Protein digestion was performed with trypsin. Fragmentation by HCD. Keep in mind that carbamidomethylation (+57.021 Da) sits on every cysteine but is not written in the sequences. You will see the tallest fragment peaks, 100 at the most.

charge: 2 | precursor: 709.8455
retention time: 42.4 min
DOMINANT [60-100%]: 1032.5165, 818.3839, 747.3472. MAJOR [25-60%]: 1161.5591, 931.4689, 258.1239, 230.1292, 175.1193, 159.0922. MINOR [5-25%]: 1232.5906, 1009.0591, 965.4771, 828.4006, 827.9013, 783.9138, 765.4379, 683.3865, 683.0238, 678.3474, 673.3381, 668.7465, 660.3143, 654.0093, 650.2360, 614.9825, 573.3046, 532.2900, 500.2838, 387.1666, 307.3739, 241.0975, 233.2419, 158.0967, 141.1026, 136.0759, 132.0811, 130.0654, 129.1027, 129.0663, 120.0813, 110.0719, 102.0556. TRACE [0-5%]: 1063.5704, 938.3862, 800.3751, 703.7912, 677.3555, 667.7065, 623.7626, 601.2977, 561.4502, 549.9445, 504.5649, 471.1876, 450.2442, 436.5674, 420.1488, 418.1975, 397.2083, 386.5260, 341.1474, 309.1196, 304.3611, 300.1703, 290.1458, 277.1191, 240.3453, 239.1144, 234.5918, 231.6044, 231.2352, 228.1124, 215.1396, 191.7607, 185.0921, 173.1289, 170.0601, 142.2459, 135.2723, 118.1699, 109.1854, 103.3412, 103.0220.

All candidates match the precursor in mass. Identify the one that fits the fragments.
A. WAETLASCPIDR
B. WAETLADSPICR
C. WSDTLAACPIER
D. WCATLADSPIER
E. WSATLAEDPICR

Choice A, WAETLASCPIDR.

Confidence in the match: 99%
Assigned peaks: {"102.0556": "imm. E", "159.0922": "imm. W", "175.1193": "y(1)", "215.1396": "int TL", "230.1292": "a(2)", "258.1239": "b(2)", "290.1458": "y(2)", "387.1666": "b(3)", "500.2838": "y(4)", "573.3046": "a(5)", "601.2977": "b(5)", "660.3143": "y(5)", "747.3472": "y(6)", "800.3751": "y(7)-H2O", "818.3839": "y(7)", "931.4689": "y(8)", "1032.5165": "y(9)", "1161.5591": "y(10)", "1232.5906": "y(11)"}